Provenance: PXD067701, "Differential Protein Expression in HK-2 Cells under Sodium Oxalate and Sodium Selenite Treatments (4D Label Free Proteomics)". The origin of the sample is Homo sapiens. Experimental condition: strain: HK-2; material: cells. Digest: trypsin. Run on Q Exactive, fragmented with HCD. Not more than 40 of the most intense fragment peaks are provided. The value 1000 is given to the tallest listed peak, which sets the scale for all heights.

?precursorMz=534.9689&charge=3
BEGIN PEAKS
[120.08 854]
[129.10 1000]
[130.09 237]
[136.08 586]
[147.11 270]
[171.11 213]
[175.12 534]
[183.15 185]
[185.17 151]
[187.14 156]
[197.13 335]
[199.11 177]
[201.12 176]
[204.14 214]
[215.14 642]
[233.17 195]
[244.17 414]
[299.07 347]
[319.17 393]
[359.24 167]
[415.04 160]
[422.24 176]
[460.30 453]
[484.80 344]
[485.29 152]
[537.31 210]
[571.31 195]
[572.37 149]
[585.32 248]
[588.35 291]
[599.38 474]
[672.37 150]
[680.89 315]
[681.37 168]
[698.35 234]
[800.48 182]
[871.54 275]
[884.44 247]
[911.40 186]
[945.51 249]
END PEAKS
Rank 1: EISSLKDELQTALR (confidence 0.90)
Modified residues: none
Calculated monoisotopic mass: 1601.8625 Da
Precursor error: +14.0 ppm
Matched intensity: 27%
Backbone bonds with an ion: 7 of 13
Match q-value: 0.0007
Protein match: Myosin phosphatase Rho-interacting protein (MPRIP, Q6WCQ1)
Position in protein: 919-932
Precursor neutral mass: 1601.885 Da
Termini: one end was not made by the enzyme
Stretches of unproven order: E1-I2, S3-L5, D7-L9, A12-L13
Annotated peaks:
215.14: a2
175.12: y1
460.30: y4
680.89: y12 2+
588.35: y5
945.51: y8
884.44: b8-H2O
537.31: y9 2+
359.24: y3
672.37: y12-NH3 2+